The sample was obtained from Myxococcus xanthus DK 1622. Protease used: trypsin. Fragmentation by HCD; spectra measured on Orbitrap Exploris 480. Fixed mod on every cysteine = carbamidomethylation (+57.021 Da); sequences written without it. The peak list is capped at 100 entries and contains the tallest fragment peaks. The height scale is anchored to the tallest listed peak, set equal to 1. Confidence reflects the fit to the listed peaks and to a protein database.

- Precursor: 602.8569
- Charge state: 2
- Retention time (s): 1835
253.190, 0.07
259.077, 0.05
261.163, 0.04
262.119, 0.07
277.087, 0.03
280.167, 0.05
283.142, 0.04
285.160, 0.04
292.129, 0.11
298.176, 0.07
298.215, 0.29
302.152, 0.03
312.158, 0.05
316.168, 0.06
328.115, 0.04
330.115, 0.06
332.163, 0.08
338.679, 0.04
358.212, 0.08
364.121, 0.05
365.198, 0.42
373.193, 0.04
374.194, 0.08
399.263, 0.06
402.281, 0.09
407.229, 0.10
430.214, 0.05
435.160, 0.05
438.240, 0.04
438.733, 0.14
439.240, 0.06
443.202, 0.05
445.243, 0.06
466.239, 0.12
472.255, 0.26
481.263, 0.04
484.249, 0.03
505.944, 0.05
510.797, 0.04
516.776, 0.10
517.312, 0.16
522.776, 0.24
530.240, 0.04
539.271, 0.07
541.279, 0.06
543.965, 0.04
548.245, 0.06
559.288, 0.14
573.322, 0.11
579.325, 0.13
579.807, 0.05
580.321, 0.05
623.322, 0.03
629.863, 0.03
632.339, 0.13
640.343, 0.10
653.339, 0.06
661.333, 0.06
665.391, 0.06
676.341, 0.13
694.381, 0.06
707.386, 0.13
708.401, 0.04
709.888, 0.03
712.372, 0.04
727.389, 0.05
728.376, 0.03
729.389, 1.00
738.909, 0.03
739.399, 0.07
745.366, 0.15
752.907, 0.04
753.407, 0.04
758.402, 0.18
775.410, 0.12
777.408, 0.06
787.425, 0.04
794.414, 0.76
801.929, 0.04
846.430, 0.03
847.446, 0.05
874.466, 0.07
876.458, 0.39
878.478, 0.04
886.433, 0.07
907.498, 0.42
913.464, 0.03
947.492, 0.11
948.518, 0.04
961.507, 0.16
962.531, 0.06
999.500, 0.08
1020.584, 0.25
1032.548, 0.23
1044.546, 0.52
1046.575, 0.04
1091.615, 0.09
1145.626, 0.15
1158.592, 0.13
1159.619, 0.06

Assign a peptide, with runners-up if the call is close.
LALLSQLYQR, near certain, 99%

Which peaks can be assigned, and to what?
298.215 is b3+, 445.243 is y7-H2O++, 466.239 is y3+, 510.797 is y8++, 579.325 is y4+, 707.386 is y5+, 794.414 is y6+, 907.498 is y7+, 1020.584 is y8+, 1091.615 is y9+
Apparently also in the isolation window: LSEM[Oxidation]ALLASVVHTYQK (3+), giving 676.341 is y5+, 775.410 is y6+, 961.507 is y8+, 1032.548 is y9+, 1145.626 is y10+